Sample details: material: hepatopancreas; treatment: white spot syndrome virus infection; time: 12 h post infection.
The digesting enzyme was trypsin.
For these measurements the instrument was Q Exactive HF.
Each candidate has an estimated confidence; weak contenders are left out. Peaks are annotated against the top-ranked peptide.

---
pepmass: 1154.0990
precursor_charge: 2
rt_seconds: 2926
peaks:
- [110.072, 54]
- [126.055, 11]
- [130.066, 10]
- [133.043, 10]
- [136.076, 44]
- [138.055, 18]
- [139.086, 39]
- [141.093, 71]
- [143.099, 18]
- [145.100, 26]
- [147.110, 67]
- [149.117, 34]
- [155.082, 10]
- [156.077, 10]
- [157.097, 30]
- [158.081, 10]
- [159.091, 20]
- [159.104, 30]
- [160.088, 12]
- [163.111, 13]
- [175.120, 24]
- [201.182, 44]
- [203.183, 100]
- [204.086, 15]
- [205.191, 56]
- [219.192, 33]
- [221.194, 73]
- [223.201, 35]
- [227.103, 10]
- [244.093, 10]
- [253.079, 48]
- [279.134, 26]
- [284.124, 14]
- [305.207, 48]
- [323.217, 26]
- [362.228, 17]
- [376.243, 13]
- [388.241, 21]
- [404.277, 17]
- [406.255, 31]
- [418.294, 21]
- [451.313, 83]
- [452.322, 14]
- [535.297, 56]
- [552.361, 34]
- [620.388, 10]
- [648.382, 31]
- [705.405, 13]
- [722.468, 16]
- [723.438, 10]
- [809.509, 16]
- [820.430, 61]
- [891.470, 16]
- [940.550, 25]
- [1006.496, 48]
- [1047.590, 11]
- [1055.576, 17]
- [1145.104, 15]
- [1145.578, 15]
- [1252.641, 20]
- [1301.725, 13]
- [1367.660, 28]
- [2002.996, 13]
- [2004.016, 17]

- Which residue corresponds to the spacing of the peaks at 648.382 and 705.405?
  Here the gap is 57.023, a match for glycine (G) with its residue mass of 57.021.

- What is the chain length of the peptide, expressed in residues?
  16 residues.

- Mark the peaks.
  int GDA = 244.093, b_1 = 406.255, y_1 = 451.313, b_2 = 535.297, y_2 = 552.361, a_3 = 620.388, b_3 = 648.382, b_4 = 705.405, y_4 = 722.468, y_5 = 809.509, b_5 = 820.430, b_6 = 891.470, y_6 = 940.550, b_7 = 1006.496, y_7 = 1055.576, precursor-H2O++ = 1145.104, precursor-NH3++ = 1145.578, b_9 = 1252.641, y_9 = 1301.725, b_10 = 1367.660

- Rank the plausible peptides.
  [+304.2054]-TELGDADFVDMSGLTK[+304.2054] - 99%

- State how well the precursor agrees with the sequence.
  By calculation the m/z is 1154.1035, which means an error of -3.9 ppm.

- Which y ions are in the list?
  y1, y2, y4, y5, y6, y7 and y9.

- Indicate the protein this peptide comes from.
  Gamma-glutamyltranspeptidase 1 (C7M84_013229, A0A3R7M6Q5), residues 270 to 285 (other genes whose proteins hold it: 1).

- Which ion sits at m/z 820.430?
  Peak at m/z 820.430, assigned b_5: the first 5 residues (TELGD), charge 1+.